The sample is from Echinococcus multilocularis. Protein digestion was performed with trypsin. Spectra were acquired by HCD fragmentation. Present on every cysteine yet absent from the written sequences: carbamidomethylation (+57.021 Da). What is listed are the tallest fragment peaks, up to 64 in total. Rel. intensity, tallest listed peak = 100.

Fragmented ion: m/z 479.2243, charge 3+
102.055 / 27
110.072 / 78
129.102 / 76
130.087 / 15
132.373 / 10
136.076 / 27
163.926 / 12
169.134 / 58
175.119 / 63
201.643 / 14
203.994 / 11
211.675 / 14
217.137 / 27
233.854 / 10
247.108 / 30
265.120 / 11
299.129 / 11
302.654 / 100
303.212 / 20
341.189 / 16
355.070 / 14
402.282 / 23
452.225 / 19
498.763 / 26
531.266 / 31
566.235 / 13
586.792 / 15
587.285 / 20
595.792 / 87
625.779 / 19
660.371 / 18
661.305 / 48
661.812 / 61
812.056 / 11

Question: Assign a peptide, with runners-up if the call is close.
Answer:
1. EYM[+15.9949]HAQEEVKR (0.95)

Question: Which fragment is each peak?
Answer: 102.06 [a1+] | 110.07 [immonium H] | 136.08 [immonium Y] | 175.12 [y1+] | 201.64 [y3++] | 265.12 [a2+] | 303.21 [y2+] | 402.28 [y3+] | 498.76 [y8++] | 660.37 [y5+]

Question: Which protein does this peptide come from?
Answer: 26S proteasome regulatory subunit 6B (EmuJ_000223000, A0A087W186), residues 68 to 78.

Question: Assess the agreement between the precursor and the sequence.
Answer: From the calculated m/z, 479.2260, an error of -3.5 ppm follows.

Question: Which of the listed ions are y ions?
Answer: y1, y2, y3, y5 and y8.

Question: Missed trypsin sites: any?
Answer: 1 in total, after K10.